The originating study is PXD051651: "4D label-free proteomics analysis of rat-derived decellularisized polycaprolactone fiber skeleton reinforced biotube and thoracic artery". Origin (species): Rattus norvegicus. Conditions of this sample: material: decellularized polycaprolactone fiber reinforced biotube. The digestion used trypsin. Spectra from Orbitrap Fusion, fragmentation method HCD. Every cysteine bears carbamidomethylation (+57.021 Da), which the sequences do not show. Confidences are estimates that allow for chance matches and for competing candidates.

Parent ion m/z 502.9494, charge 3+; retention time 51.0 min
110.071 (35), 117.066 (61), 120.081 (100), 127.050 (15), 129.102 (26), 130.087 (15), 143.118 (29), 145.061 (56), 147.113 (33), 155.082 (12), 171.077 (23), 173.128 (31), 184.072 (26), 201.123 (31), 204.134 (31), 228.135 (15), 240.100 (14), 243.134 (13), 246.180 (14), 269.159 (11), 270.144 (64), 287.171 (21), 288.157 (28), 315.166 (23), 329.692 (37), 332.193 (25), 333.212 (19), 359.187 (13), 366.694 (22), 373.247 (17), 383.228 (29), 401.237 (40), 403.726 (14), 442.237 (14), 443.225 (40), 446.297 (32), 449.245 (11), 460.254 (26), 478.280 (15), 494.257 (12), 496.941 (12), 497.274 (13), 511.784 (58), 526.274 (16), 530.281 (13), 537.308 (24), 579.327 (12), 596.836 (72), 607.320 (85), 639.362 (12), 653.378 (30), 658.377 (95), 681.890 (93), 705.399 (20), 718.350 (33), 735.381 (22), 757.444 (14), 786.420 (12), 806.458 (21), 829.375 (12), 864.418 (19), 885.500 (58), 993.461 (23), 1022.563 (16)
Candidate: GSGIGLHGAVPDLSVK
Probability correct: 0.99
Modifications: none
Monoisotopic mass: 1505.8202 Da
Precursor mass error: +4.1 ppm
Intensity explained: 48%
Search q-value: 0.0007
Peak identities: 147.113 [y1], 246.180 [y2], 333.212 [y3], 446.297 [y4], 658.377 [y6], 329.692 [y6++], 757.444 [y7], 885.500 [y9], 1022.563 [y10], 511.784 [y10++], 596.836 [y12++], 653.378 [y13++], 681.890 [y14++], 145.061 [b2], 315.166 [b4], 129.102 [y1-H2O], 130.087 [y1-NH3], 127.050 [b2-H2O], 184.072 [b3-H2O], 366.694 [b9-H2O++], 117.066 [a2], 287.171 [a4], 496.941 [prec-H2O+++], 497.274 [prec-NH3+++], 228.135 [internal GIG], 110.071 [Imm-H]
Further peaks fit a co-eluting peptide: ISSLLEEQFQQGK, charge 3, m/z 502.93; its peaks: 201.123 [b2], 204.134 [y2], 288.157 [b3], 332.193 [y3], 401.237 [b4], 460.254 [y4], 607.320 [y5], 735.381 [y6], 864.418 [y7], 993.461 [y8]